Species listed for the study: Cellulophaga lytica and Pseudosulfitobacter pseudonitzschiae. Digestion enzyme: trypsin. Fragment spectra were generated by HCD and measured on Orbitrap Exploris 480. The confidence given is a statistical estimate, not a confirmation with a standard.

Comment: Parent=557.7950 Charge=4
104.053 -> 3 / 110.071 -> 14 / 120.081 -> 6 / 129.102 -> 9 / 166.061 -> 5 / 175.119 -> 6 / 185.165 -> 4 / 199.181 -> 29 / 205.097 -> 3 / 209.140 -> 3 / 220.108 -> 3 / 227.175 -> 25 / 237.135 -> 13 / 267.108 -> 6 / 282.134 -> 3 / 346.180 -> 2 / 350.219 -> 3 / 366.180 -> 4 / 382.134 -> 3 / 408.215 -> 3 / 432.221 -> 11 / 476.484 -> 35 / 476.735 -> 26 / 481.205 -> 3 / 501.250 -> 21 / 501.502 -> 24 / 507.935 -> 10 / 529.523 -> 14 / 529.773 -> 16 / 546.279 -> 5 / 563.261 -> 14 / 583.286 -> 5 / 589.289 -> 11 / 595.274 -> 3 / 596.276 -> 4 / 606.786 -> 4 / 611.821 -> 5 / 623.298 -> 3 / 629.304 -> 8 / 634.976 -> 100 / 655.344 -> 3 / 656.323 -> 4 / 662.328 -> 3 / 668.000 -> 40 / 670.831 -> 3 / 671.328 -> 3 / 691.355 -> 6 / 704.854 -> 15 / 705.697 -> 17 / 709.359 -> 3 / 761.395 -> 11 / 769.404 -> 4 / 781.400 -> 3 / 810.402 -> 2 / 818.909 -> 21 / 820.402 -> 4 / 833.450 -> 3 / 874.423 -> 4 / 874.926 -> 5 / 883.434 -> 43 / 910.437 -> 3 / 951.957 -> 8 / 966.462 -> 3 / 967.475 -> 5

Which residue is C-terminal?
Arginine, i.e. R.

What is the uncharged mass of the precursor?
By the relation M = (m/z − 1.00728) × 4, M is 2227.151 Da.

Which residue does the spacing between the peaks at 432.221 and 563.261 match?
Delta = 131.040; match: methionine (M) (residue mass 131.040).

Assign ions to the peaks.
  634.976 y15+++
  883.434 y14++
  668.000 y16+++
  476.484 y15++++
  199.181 a2
  476.735 y15++++ isotope
  227.175 b2
  501.502 y16++++ isotope
  501.250 y16++++
  818.909 y13++
  705.697 y17+++
  529.773 y17++++ isotope
  704.854 y11++
  529.523 y17++++
  563.261 y4
  110.071 H immonium
  237.135 int. VH
  589.289 y14+++
  432.221 y3
  761.395 y12++
  507.935 y12+++
  951.957 y15++
  120.081 F immonium
  175.119 y1
  267.108 int. HE
  691.355 y5
  611.821 y9++
  874.926 y14-NH3++
  546.279 y13+++
  769.404 b13++
  874.423 y14-H2O++
  366.180 int. VHE
  820.402 y6
  209.140 int. VH-CO
  282.134 y4++
  350.219 int. LVH
  655.344 b11++
  481.205 int. VHED
  104.053 M immonium
  382.134 int. HED
  833.450 b14++
  408.215 y9+++
  346.180 y5++
  810.402 y13-NH3++

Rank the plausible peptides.
1) ILVHEDIADRFVEKMQER (prob. 99%)